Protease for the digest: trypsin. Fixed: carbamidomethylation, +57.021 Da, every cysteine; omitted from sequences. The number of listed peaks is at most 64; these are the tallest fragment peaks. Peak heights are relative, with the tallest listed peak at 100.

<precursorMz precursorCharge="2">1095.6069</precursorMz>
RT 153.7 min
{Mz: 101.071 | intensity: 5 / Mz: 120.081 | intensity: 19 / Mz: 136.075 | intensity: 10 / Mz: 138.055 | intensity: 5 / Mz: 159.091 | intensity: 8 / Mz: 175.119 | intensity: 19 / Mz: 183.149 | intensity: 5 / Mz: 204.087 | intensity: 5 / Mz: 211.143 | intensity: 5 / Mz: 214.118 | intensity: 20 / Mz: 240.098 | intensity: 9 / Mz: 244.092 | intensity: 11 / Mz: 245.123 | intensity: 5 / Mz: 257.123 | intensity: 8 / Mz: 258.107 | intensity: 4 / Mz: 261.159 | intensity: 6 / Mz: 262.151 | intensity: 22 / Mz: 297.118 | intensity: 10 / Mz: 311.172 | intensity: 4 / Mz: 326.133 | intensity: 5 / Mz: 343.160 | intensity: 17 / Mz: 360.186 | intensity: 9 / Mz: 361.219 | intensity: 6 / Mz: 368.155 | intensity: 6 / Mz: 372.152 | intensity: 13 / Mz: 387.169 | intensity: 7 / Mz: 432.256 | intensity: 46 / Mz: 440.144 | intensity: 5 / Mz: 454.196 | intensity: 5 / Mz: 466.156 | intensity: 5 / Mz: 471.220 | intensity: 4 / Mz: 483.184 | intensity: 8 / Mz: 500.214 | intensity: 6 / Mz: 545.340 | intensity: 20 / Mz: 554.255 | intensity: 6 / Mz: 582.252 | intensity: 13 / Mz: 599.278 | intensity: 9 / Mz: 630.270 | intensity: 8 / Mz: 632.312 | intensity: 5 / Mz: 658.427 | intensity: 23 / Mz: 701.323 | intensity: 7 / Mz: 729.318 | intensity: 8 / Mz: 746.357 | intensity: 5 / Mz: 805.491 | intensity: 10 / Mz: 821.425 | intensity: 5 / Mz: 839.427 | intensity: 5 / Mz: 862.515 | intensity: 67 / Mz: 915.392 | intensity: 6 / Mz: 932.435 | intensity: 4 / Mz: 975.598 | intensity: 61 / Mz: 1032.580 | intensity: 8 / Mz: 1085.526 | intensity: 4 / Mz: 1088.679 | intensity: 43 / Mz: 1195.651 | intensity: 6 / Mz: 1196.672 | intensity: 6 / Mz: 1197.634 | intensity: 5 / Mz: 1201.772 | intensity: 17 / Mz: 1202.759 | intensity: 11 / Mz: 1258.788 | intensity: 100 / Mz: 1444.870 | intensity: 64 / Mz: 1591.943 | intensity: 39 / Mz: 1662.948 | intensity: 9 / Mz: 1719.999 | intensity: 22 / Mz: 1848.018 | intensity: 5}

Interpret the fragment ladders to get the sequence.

The 2+ precursor ion, m/z 1095.6069, has neutral mass 2189.199 Da.

Start at 19.018 (water plus a proton) and follow the y series from the C-terminus:
y1 175.119: +156.101 = R
y2 262.151: +87.032 = S
y4 432.256: +170.105 = maybe A + V, or G + L/I; order not shown
y5 545.340: +113.084 = L/I
y6 658.427: +113.087 = L/I
y7 805.491: +147.064 = F
y8 862.515: +57.024 = G
y9 975.598: +113.083 = L/I
y10 1088.679: +113.081 = L/I
y11 1201.772: +113.093 = L/I
y12 1258.788: +57.016 = G
y13 1444.870: +186.082 = W
y14 1591.943: +147.073 = F
y(n) 1719.999: +128.056 = maybe Q, or A + G; order not shown
Step from the final y ion to the whole peptide (MH+): 470.21 = a gap (residues unknown)

With a proton (1.007) as the starting point, the b ladder from the N-terminus reads:
b2 214.118: +213.111 = maybe G + R, or N + V; order not shown
b3 343.160: +129.042 = E
b4 471.220: +128.060 = Q
b(n) 599.278: +128.058 = maybe Q, or A + G; order not shown
b(n) 932.435: +333.157 = maybe F + W; order not shown

That gives <gap 213.111>EQ<gap 128.058>FWGLLLGFLL<gap 170.105>SR; these steps do not settle the rest. L = Leu or Ile.

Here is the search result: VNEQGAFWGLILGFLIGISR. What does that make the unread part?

The gap of 213.111 is VN, calculated 213.111.
The gap of 128.058 is GA, calculated 128.059.
The gap of 170.105 is GI, calculated 170.106.
The whole peptide comes to 2189.200 Da, against 2189.199 measured.

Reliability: high
Identified fragments: [(175.119, "y1"), (262.151, "y2"), (432.256, "y4"), (545.340, "y5"), (658.427, "y6"), (805.491, "y7"), (862.515, "y8"), (975.598, "y9"), (1088.679, "y10"), (1201.772, "y11"), (1258.788, "y12"), (1444.870, "y13"), (1591.943, "y14"), (1719.999, "y16"), (214.118, "b2"), (343.160, "b3"), (471.220, "b4"), (599.278, "b6"), (932.435, "b8"), (245.123, "y2-NH3"), (326.133, "b3-NH3"), (454.196, "b4-NH3"), (582.252, "b6-NH3"), (729.318, "b7-NH3"), (915.392, "b8-NH3"), (240.098, "internal EQ-H2O"), (244.092, "internal NE"), (257.123, "internal QGA"), (258.107, "internal EQ"), (261.159, "internal FL"), (372.152, "internal NEQ"), (101.071, "imm(Q)"), (120.081, "imm(F)"), (159.091, "imm(W)")]